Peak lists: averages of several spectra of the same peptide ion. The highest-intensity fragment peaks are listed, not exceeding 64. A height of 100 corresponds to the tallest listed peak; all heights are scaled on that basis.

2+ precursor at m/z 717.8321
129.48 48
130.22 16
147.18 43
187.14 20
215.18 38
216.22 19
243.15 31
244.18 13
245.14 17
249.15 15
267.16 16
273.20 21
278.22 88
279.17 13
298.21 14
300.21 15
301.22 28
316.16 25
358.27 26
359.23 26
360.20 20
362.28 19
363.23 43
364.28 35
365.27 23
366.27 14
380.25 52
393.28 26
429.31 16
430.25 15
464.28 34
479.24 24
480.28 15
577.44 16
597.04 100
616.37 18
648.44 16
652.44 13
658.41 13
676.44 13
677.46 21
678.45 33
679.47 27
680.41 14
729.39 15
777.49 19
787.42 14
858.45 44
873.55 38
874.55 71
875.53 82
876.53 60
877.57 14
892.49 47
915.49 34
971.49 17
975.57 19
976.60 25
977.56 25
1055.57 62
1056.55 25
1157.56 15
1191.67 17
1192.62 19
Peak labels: y1+ +K (147.18), y2+ +M (278.22), y3+ +D (393.28), y4+ +A (464.28), y5+ +I (577.44), y6+ +A (648.44), y7+ +E (777.49), y8+ +D (892.49), y9+ +Y (1055.57), y10+ +H (1192.62), y10++ (597.04), b2+ +LE (243.15), b3+ +H (380.25), b5+ +YD (658.41), b6+ +E (787.42), b7+ +A (858.45), b8+ +I (971.49), b10+ +AD (1157.56), y1-NH3+ (130.22), b3-H2O+ (362.28), a2+ (215.18), y9+ iso1 (1056.55)
Peptide call: LEHYDEAIADMK [secure]
Molecular formula: C62H95N15O22S | Monoisotopic mass: 1433.6497 Da | Intensity explained: 42% | Order taken from the database: L1-E2

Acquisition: Origin (species): Zea mays. Precursors were fragmented using HCD. Fragment masses are of low resolution, good to about 0.5 m/z.